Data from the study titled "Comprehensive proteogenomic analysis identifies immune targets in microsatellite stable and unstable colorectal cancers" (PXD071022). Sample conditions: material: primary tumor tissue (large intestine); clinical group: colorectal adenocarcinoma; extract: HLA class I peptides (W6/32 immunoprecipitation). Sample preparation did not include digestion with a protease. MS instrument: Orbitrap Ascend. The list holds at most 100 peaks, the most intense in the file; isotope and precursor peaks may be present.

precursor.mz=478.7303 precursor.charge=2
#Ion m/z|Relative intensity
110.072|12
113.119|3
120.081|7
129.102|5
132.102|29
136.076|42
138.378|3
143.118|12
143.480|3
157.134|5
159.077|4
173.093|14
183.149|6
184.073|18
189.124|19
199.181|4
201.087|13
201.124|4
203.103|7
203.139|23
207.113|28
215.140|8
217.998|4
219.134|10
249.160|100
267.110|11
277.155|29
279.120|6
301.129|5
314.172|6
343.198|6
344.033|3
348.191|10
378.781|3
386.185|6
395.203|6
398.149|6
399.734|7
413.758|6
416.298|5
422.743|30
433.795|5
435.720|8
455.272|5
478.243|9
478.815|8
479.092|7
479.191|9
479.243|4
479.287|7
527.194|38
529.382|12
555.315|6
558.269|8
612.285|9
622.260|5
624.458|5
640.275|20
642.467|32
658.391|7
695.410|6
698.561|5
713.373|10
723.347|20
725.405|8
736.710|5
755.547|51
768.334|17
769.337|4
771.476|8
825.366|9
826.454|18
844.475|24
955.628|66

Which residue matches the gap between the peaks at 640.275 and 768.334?
Observed 128.059, residue mass 128.059, matched to glutamine (Q).

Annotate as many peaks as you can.
132.102 (y1), 189.124 (y2), 267.110 (b2), 398.149 (b3), 527.194 (b4), 640.275 (b5), 768.334 (b6), 825.366 (b7), 622.260 (b5-H2O), 612.285 (a5), 110.072 (Imm-H), 769.337 (b6 M+1)

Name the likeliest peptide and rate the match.
HEMEIQGL (0.99)

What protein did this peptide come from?
Myomegalin (PDE4DIP, Q5VU43), residues 641 to 648.

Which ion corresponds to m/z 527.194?
The identity of the m/z 527.194 peak is b4: the first 4 residues (HEME), charge 1+.

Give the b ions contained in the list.
b2, b3, b4, b5, b6 and b7.

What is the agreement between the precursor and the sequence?
The theoretical value, m/z 478.7289, yields a relative error of +2.9 ppm.